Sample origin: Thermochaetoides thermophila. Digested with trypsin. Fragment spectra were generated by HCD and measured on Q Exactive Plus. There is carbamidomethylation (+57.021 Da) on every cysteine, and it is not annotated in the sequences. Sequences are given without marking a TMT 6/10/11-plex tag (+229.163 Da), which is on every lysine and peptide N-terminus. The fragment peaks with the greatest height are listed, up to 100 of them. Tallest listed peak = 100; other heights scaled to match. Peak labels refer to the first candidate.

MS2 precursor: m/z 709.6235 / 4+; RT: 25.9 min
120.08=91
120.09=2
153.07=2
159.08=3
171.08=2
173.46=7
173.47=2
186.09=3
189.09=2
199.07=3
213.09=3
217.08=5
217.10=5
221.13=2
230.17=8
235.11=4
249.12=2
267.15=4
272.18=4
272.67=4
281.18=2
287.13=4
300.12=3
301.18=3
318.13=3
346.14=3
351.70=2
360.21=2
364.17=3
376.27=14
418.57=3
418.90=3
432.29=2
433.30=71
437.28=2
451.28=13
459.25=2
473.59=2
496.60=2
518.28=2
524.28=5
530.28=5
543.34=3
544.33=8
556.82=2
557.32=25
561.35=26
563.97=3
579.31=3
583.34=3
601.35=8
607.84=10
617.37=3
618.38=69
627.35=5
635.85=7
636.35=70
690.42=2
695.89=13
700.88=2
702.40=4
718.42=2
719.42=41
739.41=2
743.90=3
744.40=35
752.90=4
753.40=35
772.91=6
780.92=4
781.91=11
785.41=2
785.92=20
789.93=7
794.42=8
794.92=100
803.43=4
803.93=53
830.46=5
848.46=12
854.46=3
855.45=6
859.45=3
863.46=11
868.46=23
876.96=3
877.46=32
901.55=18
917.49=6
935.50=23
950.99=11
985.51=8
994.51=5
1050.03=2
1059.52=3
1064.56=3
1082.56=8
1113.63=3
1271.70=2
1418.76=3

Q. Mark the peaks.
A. 376.27 y1 +K, 433.30 y2 +G, 561.35 y3 +Q, 281.18 y3++, 618.38 y4 +G, 719.42 y5 +T, 360.21 y5++, 848.46 y6 +E, 935.50 y7 +S, 1082.56 y8 +F, 901.55 b4, 451.28 b4++, 1113.63 b6 +PD, 557.32 b6++, 607.84 b7++ +T, 1271.70 b8 +G, 636.35 b8++, 1418.76 b9 +F, 753.40 b10++ +S, 803.93 b11++ +T, 877.46 b12++ +F, 950.99 b13++ +F, 994.51 b14++ +S, 543.34 y3-H2O, 544.33 y3-NH3, 272.67 y3-NH3++, 601.35 y4-NH3, 301.18 y4-NH3++, 702.40 y5-NH3, 351.70 y5-NH3++, 830.46 y6-H2O, 917.49 y7-H2O, 459.25 y7-H2O++, 1064.56 y8-H2O, 627.35 b8-H2O++, 700.88 b9-H2O++, 744.40 b10-H2O++, 794.92 b11-H2O++, 868.46 b12-H2O++, 985.51 b14-H2O++, 1050.03 b15-H2O++, 159.08 internal TG, 171.08 internal ST-H2O, 186.09 internal NA, 189.09 internal ST, 199.07 internal DT-H2O, 213.09 internal PD, 217.08 internal DT, 217.10 internal FS-H2O, 221.13 internal TF-CO, 235.11 internal FS, 249.12 internal TF, 287.13 internal TGQ, 300.12 internal SET-H2O, 318.13 internal SET, 120.08 F immonium, 230.17 whole tag

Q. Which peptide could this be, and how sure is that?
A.
1. KNAEPDTGFSTFFSETGQGK [0.99]